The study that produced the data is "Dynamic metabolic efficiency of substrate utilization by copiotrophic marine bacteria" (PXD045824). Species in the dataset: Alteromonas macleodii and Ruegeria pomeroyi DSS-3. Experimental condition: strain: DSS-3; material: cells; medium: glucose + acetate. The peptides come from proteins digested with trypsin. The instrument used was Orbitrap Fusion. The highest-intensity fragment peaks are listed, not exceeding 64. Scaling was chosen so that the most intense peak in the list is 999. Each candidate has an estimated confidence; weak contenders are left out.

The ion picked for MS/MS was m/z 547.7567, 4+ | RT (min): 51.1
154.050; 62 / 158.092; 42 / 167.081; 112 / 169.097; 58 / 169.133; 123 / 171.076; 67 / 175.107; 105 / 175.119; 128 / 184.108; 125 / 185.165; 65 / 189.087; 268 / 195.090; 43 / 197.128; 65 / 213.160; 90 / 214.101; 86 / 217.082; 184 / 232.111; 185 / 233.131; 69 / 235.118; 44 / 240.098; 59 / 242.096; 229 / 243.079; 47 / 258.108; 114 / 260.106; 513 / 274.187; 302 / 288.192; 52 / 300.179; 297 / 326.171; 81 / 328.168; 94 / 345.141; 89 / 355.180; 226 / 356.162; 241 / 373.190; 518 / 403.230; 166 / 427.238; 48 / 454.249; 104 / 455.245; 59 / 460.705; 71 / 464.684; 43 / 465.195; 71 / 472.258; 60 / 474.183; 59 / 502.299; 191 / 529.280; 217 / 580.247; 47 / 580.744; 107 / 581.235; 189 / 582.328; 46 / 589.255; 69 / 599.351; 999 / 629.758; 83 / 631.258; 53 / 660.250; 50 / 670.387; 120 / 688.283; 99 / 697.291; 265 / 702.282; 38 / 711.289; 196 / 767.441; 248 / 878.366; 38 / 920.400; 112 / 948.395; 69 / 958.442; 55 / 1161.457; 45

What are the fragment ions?
| m/z | ion |
|---|---|
| 175.12 | y1 +R |
| 274.19 | y2 +V |
| 403.23 | y3 +E |
| 502.30 | y4 +V |
| 599.35 | y5 +P |
| 300.18 | y5(2+) |
| 670.39 | y6 +A |
| 767.44 | y7 +P |
| 217.08 | b2 +SE |
| 345.14 | b3 +Q |
| 474.18 | b4 +E |
| 1161.46 | b11 |
| 581.24 | b11(2+) |
| 629.76 | b12(2+) +P |
| 711.29 | b13(2+) +Y |
| 158.09 | y1-NH3 |
| 582.33 | y5-NH3 |
| 702.28 | b13-H2O(2+) |
| 189.09 | a2 |
| 169.10 | int. PA |
| 169.13 | int. PV-CO |
| 195.09 | int. GH |
| 197.13 | int. PV |
| 235.12 | int. PH |
| 240.10 | int. EQ-H2O |
| 258.11 | int. EQ |
| 326.17 | int. PVE |
| 631.26 | int. PHSGHD |

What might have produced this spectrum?
#1 SEQEPHSGHDGPYPAPVEVR	0.99

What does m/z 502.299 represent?
The ion observed at m/z 502.299 is y4. It represents the last 4 residues (VEVR), charge 1+.

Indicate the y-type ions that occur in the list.
y1, y2, y3, y4, y5, y6 and y7.

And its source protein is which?
Thioesterase family protein (SPO0836, Q5LV66, Ruegeria pomeroyi), residues 2 to 21.